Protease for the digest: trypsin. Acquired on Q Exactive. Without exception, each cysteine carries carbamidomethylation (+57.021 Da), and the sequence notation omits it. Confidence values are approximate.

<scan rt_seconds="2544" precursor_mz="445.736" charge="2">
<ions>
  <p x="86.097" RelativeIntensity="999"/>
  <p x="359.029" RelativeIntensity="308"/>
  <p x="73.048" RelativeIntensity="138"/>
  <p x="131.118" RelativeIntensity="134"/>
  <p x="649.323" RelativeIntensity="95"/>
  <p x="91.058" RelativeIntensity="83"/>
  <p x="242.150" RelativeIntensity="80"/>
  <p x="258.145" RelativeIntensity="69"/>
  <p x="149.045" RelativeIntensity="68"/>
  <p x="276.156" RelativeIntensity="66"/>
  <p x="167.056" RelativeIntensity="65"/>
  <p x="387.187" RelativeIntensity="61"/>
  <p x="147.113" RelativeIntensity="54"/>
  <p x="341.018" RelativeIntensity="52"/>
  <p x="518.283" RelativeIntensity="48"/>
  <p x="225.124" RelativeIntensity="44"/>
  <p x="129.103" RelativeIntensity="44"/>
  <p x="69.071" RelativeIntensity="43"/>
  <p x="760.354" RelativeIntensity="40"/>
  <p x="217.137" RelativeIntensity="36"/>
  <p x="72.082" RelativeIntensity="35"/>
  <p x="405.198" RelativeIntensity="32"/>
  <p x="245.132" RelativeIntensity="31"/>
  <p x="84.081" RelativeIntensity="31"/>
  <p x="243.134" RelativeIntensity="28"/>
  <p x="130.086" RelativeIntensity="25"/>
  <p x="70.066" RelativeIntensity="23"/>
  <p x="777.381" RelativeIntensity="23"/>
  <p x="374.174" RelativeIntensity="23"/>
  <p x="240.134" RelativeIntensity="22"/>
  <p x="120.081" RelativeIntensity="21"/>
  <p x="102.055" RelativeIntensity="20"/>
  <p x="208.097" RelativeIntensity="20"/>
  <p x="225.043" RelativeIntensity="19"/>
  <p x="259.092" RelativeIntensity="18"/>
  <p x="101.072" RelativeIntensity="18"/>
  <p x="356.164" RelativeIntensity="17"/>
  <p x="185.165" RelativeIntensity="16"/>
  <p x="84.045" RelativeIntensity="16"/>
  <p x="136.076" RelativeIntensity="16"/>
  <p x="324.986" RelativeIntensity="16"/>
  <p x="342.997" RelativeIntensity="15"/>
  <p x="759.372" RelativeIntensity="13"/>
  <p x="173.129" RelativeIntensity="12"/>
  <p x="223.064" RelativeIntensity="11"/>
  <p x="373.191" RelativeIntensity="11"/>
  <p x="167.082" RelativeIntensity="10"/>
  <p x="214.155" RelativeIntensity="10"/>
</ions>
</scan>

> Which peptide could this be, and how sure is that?
IQMLEEK [99%]

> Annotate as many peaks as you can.
84.045 is imm. E-H2O, 84.081 is imm. K-NH3, 86.097 is imm. L/I, 101.072 is imm. Q, 102.055 is imm. E, 129.103 is y_1-H2O+, 130.086 is y_1-NH3+, 147.113 is y_1+, 214.155 is a_2+, 217.137 is internal ML-CO, 225.124 is b_2-NH3+, 242.150 is b_2+, 243.134 is internal LE, 245.132 is internal ML, 258.145 is y_2-H2O+, 259.092 is internal EE, 276.156 is y_2+, 356.164 is b_3-NH3+, 373.191 is b_3+, 374.174 is internal MLE, 387.187 is y_3-H2O+, 405.198 is y_3+, 518.283 is y_4+, 649.323 is y_5+, 759.372 is y_6-H2O+, 760.354 is y_6-NH3+, 777.381 is y_6+